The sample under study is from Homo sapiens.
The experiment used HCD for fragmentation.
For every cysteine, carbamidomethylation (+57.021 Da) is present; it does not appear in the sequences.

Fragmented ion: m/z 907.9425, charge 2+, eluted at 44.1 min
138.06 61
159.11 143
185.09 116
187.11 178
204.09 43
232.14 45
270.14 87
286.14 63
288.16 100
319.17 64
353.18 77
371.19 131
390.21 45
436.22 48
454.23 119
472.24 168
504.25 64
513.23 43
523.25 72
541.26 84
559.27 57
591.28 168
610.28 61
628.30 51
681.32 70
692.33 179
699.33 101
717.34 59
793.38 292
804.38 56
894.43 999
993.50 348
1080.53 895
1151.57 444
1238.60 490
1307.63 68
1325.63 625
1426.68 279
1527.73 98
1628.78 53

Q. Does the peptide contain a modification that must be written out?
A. None.

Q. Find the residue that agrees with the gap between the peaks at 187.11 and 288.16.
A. The match is threonine (T): gap 101.05, residue mass 101.05.

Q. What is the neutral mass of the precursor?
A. 1813.870 Da, obtained as 2 × (m/z − 1.00728).

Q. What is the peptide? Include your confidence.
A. SVTTTSSASVTTTSNASGR
Chance of being right: 0.99

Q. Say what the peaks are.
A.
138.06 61 unknown
159.11 143 a2
185.09 116 unknown
187.11 178 b2
204.09 43 unknown
232.14 45 y2
270.14 87 b3-H2O
286.14 63 unknown
288.16 100 b3
319.17 64 y3
353.18 77 unknown
371.19 131 b4-H2O
390.21 45 y4
436.22 48 unknown
454.23 119 unknown
472.24 168 b5-H2O
504.25 64 y5
513.23 43 unknown
523.25 72 unknown
541.26 84 unknown
559.27 57 b6-H2O
591.28 168 y6
610.28 61 unknown
628.30 51 unknown
681.32 70 unknown
692.33 179 y7
699.33 101 unknown
717.34 59 b8-H2O
793.38 292 y8
804.38 56 b9-H2O
894.43 999 y9
993.50 348 y10
1080.53 895 y11
1151.57 444 y12
1238.60 490 y13
1307.63 68 y14-H2O
1325.63 625 y14
1426.68 279 y15
1527.73 98 y16
1628.78 53 y17

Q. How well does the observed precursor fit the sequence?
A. m/z (calc) = 907.9400; error = +2.8 ppm.

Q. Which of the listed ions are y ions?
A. y2, y3, y4, y5, y6, y7, y8, y9, y10, y11, y12, y13, y14, y15, y16 and y17.